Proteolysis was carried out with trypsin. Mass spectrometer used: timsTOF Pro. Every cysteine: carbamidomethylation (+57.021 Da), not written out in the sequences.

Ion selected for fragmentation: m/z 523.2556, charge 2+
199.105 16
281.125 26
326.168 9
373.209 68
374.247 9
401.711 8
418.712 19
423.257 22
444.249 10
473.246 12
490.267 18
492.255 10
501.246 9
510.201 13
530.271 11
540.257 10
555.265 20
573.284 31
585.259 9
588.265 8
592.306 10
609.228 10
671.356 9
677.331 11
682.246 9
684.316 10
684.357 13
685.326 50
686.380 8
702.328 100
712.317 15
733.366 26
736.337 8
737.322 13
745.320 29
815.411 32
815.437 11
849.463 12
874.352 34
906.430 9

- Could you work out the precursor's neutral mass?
  Result 1044.497 Da; calc: (m/z − 1.00728) × 2.

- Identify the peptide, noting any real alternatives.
  ETLEEAPEK (firm)

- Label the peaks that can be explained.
  b3-H2O (326.168), y3 (373.209), y4 (444.249), y5 (573.284), y6-H2O (684.316), y6 (702.328), y7 (815.411)